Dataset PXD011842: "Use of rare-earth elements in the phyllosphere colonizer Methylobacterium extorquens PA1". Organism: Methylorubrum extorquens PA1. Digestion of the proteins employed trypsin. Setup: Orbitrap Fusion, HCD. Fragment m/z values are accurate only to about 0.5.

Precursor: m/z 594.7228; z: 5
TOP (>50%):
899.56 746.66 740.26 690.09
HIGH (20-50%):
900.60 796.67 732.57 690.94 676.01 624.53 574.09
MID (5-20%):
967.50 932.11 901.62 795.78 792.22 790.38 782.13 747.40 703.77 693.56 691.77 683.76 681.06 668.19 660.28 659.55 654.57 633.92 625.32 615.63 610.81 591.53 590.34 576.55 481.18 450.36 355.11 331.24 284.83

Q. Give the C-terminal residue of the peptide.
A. R, arginine.

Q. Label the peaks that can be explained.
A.
331.24: y_3
590.34: y_5
899.56: y_8
450.36: y_8^2
576.55: y_10^2
633.92: y_11^2
740.26: y_13^2
796.67: y_14^2
792.22: y_21^3
693.56: b_7
574.09: b_11^2
624.53: b_12^2
690.09: b_13^2
746.66: b_14^2
967.50: b_18^2
747.40: b_8-NH3
681.06: b_13-H2O^2
900.60: y_8+i

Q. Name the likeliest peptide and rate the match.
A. {"ASARPLPARPETMLVIDDHPIVMQGVR": 0.98}

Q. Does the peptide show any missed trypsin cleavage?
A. No site was missed.